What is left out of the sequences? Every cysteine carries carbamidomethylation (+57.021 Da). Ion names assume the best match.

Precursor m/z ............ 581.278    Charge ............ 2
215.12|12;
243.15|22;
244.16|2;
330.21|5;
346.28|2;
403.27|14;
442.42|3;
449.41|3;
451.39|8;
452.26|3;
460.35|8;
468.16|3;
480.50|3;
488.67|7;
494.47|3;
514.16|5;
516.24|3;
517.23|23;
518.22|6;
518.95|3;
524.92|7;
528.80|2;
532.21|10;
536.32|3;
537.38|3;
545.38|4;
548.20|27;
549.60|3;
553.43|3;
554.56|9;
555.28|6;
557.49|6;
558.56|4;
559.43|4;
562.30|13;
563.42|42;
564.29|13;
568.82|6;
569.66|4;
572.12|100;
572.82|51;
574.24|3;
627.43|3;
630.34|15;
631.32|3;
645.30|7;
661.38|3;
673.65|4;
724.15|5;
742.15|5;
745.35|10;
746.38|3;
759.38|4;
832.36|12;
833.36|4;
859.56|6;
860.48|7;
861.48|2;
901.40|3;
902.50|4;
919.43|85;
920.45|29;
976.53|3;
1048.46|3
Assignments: [(346.28, "y3 +GNR"), (403.27, "y4 +G"), (517.23, "y5 +N"), (630.34, "y6 +L"), (745.35, "y7 +D"), (832.36, "y8 +S"), (919.43, "y9 +S"), (1048.46, "y10 +E"), (243.15, "b2 +IE"), (330.21, "b3 +S"), (532.21, "b5 +SD"), (645.30, "b6 +L"), (759.38, "b7 +N"), (901.40, "y9-H2O"), (451.39, "y9-H2O++"), (514.16, "b5-H2O"), (215.12, "a2"), (572.12, "precursor-H2O++"), (518.22, "y5 isotope"), (631.32, "y6 isotope"), (746.38, "y7 isotope"), (833.36, "y8 isotope"), (920.45, "y9 isotope")]
Suggested sequence: IESSDLNGGNR
Certainty: 99%
Other candidates: none
Elemental formula: C45H76N16O20
Calculated mass: 1160.5422 Da
Explained intensity: 57%
Backbone bonds with an ion: 8 of 10
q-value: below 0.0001

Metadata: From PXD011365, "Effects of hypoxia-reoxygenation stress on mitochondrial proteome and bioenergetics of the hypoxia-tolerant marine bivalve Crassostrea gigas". The sample is from Magallana gigas. Experimental condition: material: gill mitochondria; extract: phosphoprotein-enriched mitochondrial proteins. Protein digestion was performed with trypsin. MS2 resolution: low (0.5 m/z tolerance).